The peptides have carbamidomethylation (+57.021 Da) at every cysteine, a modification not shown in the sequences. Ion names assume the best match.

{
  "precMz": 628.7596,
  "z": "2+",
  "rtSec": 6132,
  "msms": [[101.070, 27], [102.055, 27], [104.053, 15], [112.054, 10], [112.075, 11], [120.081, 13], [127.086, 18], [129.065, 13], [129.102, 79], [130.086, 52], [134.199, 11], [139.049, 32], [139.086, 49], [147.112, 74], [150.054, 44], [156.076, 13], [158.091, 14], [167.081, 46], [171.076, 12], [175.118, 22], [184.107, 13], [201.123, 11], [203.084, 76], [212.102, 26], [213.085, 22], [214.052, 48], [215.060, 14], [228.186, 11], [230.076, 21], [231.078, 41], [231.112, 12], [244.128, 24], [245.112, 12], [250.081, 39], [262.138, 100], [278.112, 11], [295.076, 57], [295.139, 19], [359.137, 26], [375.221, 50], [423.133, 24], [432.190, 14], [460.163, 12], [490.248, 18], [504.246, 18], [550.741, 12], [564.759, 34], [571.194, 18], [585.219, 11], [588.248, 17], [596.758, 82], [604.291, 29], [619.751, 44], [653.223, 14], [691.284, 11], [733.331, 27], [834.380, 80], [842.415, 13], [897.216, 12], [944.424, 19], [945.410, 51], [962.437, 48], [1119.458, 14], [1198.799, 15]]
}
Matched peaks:
| m/z | ion |
|---|---|
| 101.070 | Q immonium |
| 102.055 | E immonium |
| 104.053 | M immonium |
| 129.102 | y1-H2O |
| 130.086 | y1-NH3 |
| 147.112 | y1 |
| 231.078 | b2-CH4SO |
| 244.128 | y2-H2O |
| 245.112 | y2-NH3 |
| 262.138 | y2 |
| 295.076 | b2 |
| 359.137 | b3-CH4SO |
| 375.221 | y3 |
| 423.133 | b3 |
| 460.163 | internal TEND |
| 490.248 | y4 |
| 596.758 | parent-CH4SO 2+ |
| 604.291 | y5 |
| 619.751 | parent-H2O 2+ |
| 653.223 | b5 |
| 733.331 | y6 |
| 834.380 | y7 |
| 944.424 | y8-H2O |
| 945.410 | y8-NH3 |
| 962.437 | y8 |
Candidate peptides:
1. M[Oxidation]M[Oxidation]QTENDLDK (0.99)
Modified residues: oxidation on M1 and oxidation on M2; Theoretical neutral mass: 1255.5061 Da; Mass error: -1.1 ppm; Explained intensity: 56%; Cleavages seen: 8 of 9; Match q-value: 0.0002; Precursor neutral mass: 1255.505 Da

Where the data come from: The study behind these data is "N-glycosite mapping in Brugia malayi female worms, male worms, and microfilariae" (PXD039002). This sample is of Brugia malayi origin. Conditions of this sample: material: whole worms; time: adult male; treatment: PNGase F deglycosylation in 18O water; extract: total tryptic peptides (no enrichment). Enzyme: trypsin. Spectra from Q Exactive.